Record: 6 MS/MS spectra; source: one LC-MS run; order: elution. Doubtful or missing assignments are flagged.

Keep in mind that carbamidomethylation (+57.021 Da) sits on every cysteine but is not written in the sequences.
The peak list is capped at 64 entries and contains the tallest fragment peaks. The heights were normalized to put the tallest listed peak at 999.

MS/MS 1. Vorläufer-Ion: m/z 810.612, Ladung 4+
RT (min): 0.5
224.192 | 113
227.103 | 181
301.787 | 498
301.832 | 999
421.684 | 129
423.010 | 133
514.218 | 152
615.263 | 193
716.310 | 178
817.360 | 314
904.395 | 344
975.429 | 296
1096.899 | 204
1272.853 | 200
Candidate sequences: no confident match

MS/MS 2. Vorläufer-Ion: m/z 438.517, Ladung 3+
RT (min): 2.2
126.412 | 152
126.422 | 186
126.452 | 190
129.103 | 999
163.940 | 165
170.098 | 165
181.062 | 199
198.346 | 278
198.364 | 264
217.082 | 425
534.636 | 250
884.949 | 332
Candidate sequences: no peptide assigned

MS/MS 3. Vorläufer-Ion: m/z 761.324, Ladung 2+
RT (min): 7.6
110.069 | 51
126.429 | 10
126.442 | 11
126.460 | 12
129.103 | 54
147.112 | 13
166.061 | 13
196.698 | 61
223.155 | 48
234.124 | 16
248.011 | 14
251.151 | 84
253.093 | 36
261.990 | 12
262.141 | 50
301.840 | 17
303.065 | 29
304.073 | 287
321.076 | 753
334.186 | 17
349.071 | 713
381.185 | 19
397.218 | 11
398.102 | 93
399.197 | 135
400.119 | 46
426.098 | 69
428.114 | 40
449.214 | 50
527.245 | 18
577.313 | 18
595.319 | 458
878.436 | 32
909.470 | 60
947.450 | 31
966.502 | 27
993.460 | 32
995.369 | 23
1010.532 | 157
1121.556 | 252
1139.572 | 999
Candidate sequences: unidentified

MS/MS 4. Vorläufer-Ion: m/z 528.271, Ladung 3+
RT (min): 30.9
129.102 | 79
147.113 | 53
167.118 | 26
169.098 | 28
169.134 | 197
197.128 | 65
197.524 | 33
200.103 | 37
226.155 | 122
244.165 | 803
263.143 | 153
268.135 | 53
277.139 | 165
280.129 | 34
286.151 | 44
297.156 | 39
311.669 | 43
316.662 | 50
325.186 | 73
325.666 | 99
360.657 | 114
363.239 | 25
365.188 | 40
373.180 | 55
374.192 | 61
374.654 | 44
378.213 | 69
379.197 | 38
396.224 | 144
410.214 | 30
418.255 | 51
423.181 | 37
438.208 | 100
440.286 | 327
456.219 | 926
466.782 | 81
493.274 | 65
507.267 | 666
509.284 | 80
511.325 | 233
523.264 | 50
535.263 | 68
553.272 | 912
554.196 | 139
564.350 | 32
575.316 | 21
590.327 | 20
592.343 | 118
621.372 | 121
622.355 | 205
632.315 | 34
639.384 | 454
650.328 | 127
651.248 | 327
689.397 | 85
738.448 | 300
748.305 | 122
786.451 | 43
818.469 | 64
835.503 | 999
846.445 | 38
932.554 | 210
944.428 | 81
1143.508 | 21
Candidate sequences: unknown

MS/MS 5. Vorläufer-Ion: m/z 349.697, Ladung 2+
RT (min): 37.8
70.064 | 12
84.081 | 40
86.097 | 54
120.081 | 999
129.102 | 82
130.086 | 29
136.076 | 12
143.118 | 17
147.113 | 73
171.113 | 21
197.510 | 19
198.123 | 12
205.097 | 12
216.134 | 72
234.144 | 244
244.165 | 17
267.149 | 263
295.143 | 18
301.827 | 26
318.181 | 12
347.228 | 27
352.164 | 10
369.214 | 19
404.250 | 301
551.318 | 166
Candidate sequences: no confident match

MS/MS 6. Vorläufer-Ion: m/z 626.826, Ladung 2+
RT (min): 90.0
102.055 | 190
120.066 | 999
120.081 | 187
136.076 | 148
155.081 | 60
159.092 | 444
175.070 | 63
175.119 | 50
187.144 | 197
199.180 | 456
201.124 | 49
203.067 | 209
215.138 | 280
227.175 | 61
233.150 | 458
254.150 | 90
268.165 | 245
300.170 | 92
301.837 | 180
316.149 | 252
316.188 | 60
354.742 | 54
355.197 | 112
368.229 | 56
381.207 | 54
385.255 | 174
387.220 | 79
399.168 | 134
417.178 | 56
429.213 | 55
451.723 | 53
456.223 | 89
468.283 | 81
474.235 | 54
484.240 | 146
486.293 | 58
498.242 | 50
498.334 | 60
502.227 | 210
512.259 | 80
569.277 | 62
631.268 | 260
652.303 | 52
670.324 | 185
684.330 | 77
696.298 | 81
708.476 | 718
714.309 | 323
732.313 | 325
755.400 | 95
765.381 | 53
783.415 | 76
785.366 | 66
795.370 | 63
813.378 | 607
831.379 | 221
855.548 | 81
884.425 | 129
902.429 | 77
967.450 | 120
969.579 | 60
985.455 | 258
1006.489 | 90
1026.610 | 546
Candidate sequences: no confident match

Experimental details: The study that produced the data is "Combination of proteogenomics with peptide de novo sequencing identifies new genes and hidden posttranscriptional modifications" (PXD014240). In terms of species, the sample is from Sordaria macrospora. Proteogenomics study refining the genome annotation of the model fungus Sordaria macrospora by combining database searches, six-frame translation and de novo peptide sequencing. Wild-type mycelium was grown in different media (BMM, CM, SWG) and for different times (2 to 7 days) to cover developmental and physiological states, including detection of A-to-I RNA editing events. Recorded for this sample: strain: R19027 (wild type); genotype: wild type; genome: PRJNA391581; material: mycelium; time: 7 days; medium: BMM liquid medium; method: trypsin digestion, pH 8. The protease used was trypsin.